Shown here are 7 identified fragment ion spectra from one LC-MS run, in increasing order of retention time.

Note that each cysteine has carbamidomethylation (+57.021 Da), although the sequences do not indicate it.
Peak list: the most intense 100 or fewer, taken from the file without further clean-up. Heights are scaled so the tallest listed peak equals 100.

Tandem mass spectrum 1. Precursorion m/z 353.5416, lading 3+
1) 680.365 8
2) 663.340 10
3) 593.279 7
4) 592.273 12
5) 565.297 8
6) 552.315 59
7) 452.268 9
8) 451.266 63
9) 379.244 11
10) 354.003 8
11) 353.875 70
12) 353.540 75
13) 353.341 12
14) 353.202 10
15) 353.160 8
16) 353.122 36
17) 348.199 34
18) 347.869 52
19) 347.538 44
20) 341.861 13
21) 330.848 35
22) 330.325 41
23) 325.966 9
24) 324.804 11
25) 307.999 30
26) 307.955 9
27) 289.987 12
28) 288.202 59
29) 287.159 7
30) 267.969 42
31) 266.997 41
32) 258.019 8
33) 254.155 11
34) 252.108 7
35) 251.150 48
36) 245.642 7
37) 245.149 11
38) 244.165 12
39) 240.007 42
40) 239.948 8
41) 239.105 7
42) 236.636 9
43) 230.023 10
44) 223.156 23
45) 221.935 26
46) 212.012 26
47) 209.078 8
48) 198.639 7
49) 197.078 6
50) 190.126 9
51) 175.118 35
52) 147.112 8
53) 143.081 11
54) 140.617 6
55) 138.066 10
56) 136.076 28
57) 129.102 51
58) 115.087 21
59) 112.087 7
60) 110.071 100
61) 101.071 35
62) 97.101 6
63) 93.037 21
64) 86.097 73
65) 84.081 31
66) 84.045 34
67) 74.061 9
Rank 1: HLKQTYIR (prob. 99%)
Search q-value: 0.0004 | Stretches of unproven order: H1-L2
Peak identities: 74.06 immonium T, 84.05 immonium Q-NH3, 84.08 immonium K-NH3, 86.10 immonium L/I, 101.07 immonium Q, 110.07 immonium H, 112.09 immonium R-NH3, 136.08 immonium Y, 175.12 y1, 190.13 b3²⁺, 223.16 a2, 245.15 b4-H2O²⁺, 245.64 b4-NH3²⁺, 251.15 b2, 254.16 b4²⁺, 288.20 y2, 347.54 parent-H2O³⁺, 347.87 parent-NH3³⁺, 353.54 parent³⁺, 353.88 parent³⁺ 13C, 379.24 b3, 451.27 y3, 452.27 y3 13C, 552.32 y4, 663.34 y5-NH3, 680.37 y5

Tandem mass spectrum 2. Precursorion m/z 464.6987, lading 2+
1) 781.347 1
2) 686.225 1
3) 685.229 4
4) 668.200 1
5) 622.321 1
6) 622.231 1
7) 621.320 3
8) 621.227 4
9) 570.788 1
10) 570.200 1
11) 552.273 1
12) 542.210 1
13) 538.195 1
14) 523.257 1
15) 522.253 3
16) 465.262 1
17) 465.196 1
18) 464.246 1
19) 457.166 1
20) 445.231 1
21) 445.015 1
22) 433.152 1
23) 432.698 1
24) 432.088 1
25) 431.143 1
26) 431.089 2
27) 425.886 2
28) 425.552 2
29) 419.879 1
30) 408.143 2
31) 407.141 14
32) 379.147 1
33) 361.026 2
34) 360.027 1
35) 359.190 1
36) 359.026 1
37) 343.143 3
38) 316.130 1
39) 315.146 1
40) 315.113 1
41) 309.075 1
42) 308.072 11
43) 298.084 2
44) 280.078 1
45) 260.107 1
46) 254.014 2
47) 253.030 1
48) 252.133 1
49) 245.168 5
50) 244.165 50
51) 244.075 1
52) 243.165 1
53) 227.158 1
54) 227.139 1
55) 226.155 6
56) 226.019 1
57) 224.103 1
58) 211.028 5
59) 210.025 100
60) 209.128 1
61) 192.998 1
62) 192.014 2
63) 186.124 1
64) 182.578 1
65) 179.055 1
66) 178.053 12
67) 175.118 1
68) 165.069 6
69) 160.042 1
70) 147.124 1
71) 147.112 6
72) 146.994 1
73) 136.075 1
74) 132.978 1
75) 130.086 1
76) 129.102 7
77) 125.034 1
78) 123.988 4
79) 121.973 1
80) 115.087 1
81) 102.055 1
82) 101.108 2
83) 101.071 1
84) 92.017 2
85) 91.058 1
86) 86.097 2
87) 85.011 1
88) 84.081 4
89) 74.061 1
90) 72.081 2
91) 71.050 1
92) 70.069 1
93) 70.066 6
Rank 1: M[Oxidation]CVYDPK (prob. 99%)
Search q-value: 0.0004 | Stretches of unproven order: none
Peak identities: 70.07 immonium P, 72.08 immonium V, 84.08 immonium K-NH3, 101.11 immonium K, 129.10 y1-H2O, 130.09 y1-NH3, 136.08 immonium Y, 147.11 y1, 226.16 y2-H2O, 227.14 y2-NH3, 227.16 y2-H2O 13C, 244.08 b2-CH4SO, 244.17 y2, 245.17 y2 13C, 280.08 a2, 308.07 b2, 309.08 b2 13C, 343.14 b3-CH4SO, 359.19 y3, 379.15 a3, 407.14 b3, 408.14 b3 13C, 432.70 parent-CH4SO²⁺, 522.25 y4, 523.26 y4 13C, 538.20 int. CVYD, 542.21 a4, 570.20 b4, 621.23 b5-CH4SO, 621.32 y5, 622.23 b5-CH4SO 13C, 622.32 y5 13C, 685.23 b5, 781.35 y6

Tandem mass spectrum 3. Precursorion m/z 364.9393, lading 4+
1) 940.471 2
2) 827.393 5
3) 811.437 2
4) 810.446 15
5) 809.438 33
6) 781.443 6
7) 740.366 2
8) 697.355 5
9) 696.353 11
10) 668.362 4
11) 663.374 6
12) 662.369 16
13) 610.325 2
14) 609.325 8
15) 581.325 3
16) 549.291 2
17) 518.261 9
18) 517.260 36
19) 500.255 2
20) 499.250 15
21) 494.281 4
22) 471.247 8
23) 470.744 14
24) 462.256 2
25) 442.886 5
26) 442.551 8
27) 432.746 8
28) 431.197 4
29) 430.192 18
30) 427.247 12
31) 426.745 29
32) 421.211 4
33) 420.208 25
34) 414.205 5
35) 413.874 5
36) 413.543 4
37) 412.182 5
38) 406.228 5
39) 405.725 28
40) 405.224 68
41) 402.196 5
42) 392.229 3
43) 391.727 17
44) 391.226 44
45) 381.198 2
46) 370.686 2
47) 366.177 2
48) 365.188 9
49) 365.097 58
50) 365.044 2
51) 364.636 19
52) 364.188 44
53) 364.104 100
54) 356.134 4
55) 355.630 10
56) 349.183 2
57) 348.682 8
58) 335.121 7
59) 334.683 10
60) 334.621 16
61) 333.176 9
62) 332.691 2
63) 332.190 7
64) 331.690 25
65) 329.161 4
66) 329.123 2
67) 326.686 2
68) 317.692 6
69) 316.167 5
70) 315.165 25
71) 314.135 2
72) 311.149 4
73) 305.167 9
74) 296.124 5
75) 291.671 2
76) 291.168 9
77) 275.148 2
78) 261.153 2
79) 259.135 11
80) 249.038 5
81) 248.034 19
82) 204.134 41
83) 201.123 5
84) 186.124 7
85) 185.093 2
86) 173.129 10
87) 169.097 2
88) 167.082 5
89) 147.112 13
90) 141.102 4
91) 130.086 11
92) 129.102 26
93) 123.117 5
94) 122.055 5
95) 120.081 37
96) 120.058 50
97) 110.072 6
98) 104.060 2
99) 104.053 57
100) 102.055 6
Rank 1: LSHRPAFMPSEGK (prob. 99%)
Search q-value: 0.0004 | Stretches of unproven order: L1-S2, H3-R4, P5-A6
Peak identities: 102.06 immonium E, 104.05 immonium M, 110.07 immonium H, 120.08 immonium F, 129.10 y1-H2O, 130.09 y1-NH3, 141.10 int. PA-CO, 147.11 y1, 167.08 int. PS-H2O, 169.10 int. PA, 173.13 a2, 185.09 int. PS, 186.12 y2-H2O, 201.12 b2, 204.13 y2, 259.14 y5²⁺, 296.12 int. PSE-H2O, 314.14 int. PSE, 315.17 y3-H2O, 316.17 int. PAF, 331.69 b6²⁺, 332.19 b6²⁺ 13C, 332.69 b6²⁺ 13C2, 333.18 y3, 381.20 int. SHR, 402.20 y4-H2O, 405.22 b7²⁺, 405.73 b7²⁺ 13C, 406.23 b7²⁺ 13C2, 420.21 y4, 421.21 y4 13C, 462.26 int. HRPA, 470.74 b8²⁺, 471.25 b8²⁺ 13C, 494.28 b4, 499.25 y5-H2O, 500.26 y5-H2O 13C, 517.26 y5, 518.26 y5 13C, 662.37 b6, 663.37 b6 13C, 781.44 a7, 809.44 b7, 810.45 b7 13C

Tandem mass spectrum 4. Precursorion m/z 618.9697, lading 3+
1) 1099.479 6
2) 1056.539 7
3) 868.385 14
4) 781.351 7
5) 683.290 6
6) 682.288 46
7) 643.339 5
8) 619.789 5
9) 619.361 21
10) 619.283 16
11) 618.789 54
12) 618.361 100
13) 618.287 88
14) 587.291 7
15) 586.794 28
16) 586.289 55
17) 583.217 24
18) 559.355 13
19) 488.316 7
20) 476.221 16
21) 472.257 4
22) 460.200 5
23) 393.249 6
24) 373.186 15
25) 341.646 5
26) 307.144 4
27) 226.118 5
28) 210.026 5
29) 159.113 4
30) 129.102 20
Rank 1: LKETNGLSGSSVVM[Oxidation]ECK (prob. 90%)
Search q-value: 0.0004 | Stretches of unproven order: L1-G6, S8-S10, M14-E15, C16-K17
Peak identities: 129.10 y1-H2O, 307.14 y2, 341.65 y5²⁺, 583.22 y4, 618.29 y5-CH4SO, 643.34 b6, 682.29 y5, 683.29 y5 13C, 781.35 y6, 868.39 y7, 1056.54 b11-H2O, 1099.48 y10

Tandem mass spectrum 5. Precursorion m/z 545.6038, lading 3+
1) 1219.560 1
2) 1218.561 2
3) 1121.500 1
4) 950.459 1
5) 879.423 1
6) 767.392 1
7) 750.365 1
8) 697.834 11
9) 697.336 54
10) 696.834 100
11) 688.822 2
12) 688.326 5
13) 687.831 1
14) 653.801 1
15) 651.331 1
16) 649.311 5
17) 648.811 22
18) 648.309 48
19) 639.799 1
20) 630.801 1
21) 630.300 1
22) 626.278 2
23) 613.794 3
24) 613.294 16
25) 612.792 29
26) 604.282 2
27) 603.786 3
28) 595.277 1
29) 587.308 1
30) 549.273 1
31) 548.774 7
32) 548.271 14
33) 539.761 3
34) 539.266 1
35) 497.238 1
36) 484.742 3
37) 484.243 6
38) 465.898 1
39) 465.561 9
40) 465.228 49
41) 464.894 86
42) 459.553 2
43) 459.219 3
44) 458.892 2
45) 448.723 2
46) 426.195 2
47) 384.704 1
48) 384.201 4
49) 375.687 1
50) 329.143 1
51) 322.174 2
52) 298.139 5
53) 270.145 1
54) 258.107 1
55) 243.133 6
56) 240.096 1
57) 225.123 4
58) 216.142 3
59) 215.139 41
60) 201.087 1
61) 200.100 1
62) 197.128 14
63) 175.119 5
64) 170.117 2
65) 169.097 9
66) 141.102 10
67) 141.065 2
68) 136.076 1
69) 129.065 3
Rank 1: ELPAEQAEYCIRR (prob. 99%)
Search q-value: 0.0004 | Stretches of unproven order: E1-L2, Y9-R12
Peak identities: 136.08 immonium Y, 141.10 int. PA-CO, 169.10 int. PA, 175.12 y1, 201.09 int. AE, 215.14 a2, 216.14 a2 13C, 225.12 b2-H2O, 240.10 int. EQ-H2O, 243.13 b2, 258.11 int. EQ, 298.14 int. PAE, 322.17 b3-H2O, 329.14 int. AEQ, 375.69 y5-NH3²⁺, 384.20 y5²⁺, 384.70 y5²⁺ 13C, 426.20 int. PAEQ, 448.72 y6²⁺, 464.89 y11³⁺, 465.23 y11³⁺ 13C, 465.56 y11³⁺ 13C2, 465.90 y11³⁺ 13C3, 484.24 y7²⁺, 484.74 y7²⁺ 13C, 497.24 int. PAEQA, 539.27 y8-H2O²⁺, 539.76 y8-NH3²⁺, 548.27 y8²⁺, 548.77 y8²⁺ 13C, 549.27 y8²⁺ 13C2, 587.31 y4-NH3, 603.79 y9-H2O²⁺, 604.28 y9-H2O²⁺ 13C, 612.79 y9²⁺, 613.29 y9²⁺ 13C, 613.79 y9²⁺ 13C2, 626.28 int. PAEQAE, 639.80 y10-NH3²⁺, 648.31 y10²⁺, 648.81 y10²⁺ 13C, 649.31 y10²⁺ 13C2, 687.83 y11-H2O²⁺, 688.33 y11-NH3²⁺, 688.82 y11-NH3²⁺ 13C, 696.83 y11²⁺, 697.34 y11²⁺ 13C, 697.83 y11²⁺ 13C2, 750.37 y5-NH3, 767.39 y5, 950.46 y7-NH3

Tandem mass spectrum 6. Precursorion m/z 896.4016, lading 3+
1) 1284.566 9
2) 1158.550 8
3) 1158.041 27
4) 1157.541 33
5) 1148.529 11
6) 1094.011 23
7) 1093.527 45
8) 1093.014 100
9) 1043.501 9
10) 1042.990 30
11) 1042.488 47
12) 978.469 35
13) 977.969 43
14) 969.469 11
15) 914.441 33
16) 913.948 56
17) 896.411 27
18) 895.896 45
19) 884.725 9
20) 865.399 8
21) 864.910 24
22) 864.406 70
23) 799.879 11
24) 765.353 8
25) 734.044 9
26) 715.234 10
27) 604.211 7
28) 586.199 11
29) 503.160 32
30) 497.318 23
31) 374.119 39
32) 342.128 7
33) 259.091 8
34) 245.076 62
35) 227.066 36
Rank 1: [Acetyl]-SDEETEQVEEEAQEEEEKPRPK (prob. 90%)
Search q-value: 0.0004 | Stretches of unproven order: S1-D2, E10-K18, P19-K22
Peak identities: 227.07 b2-H2O, 245.08 b2, 259.09 int. EE, 374.12 b3, 497.32 y4, 503.16 b4, 586.20 b5-H2O, 604.21 b5, 715.23 b6-H2O, 799.88 y13²⁺, 864.41 y14²⁺, 864.91 y14²⁺ 13C, 913.95 y15²⁺, 914.44 y15²⁺ 13C, 977.97 y16²⁺, 978.47 y16²⁺ 13C, 1042.49 y17²⁺, 1042.99 y17²⁺ 13C, 1093.01 y18²⁺, 1148.53 y19-H2O²⁺, 1157.54 y19²⁺, 1158.04 y19²⁺ 13C, 1158.55 y19²⁺ 13C2

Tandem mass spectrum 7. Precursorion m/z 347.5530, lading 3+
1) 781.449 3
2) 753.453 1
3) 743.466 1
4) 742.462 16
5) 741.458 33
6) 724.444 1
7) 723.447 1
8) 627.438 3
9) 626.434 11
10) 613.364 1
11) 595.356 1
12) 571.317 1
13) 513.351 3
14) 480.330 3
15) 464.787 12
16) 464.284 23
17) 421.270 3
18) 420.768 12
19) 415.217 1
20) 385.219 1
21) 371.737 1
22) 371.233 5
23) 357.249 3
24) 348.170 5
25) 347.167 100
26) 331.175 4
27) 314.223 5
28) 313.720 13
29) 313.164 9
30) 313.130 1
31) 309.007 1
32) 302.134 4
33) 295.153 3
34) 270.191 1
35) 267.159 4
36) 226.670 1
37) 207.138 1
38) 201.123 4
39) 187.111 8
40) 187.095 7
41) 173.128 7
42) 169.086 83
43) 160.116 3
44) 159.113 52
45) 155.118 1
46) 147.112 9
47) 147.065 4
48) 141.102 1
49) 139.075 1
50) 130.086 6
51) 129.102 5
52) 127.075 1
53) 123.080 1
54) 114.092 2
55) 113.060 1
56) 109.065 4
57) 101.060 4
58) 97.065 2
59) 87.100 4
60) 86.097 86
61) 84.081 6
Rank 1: LSVDLRPLK (prob. 99%)
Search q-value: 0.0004 | Stretches of unproven order: none
Peak identities: 84.08 immonium K-NH3, 86.10 immonium L/I, 87.10 immonium L/I 13C, 129.10 y1-H2O, 130.09 y1-NH3, 147.11 y1, 173.13 a2, 201.12 b2, 270.19 int. LR, 302.13 int. SVD, 313.72 y5²⁺, 314.22 y5²⁺ 13C, 357.25 y3, 371.23 y6²⁺, 371.74 y6²⁺ 13C, 385.22 int. DLR, 415.22 b4, 420.77 y7²⁺, 421.27 y7²⁺ 13C, 464.28 y8²⁺, 464.79 y8²⁺ 13C, 480.33 int. LRPL, 513.35 y4, 626.43 y5, 627.44 y5 13C, 723.45 y6-H2O, 724.44 y6-H2O 13C, 741.46 y6, 742.46 y6 13C, 743.47 y6 13C2, 781.45 b7

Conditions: The sample under study is from Mus musculus. Recorded for this sample: extract: anion exchange (Resource Q) protein complex fraction, SDS-PAGE lane in-gel digest. Digest: trypsin. The instrument in this experiment was Q Exactive; ions were fragmented by HCD.